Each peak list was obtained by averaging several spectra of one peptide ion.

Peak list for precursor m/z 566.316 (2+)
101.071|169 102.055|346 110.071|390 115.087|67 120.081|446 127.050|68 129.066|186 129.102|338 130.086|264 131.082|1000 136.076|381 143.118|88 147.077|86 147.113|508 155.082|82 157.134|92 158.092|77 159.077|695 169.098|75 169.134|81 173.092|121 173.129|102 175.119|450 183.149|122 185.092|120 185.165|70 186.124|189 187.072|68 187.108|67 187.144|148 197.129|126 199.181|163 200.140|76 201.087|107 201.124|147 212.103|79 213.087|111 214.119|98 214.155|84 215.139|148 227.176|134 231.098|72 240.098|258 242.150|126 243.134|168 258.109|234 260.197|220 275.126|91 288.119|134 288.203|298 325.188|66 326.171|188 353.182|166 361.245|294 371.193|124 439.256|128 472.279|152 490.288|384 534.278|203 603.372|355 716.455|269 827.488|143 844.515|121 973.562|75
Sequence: SAEQLIETIK
Posterior probability: 99%
Lower-ranked matches: none close
Molecular formula: C49H86N12O18
Order not shown by the fragments: S1-A2
Annotated peaks: a2 = 131.08; b2 = 159.08; y1 = 147.11; y4 = 490.29; y5 = 603.37; imm(E) = 102.06; y1-H2O = 129.10; y3 = 361.25; y6 = 716.46; y1-NH3 = 130.09; y2 = 260.20; imm(Q) = 101.07; int(EQL-H2O) = 353.18; y4-H2O = 472.28; y7-NH3 = 827.49; b3 = 288.12; int(EQL) = 371.19; y7 = 844.52; y8 = 973.56

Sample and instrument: The sample is from Escherichia coli. Spectra were acquired by HCD fragmentation.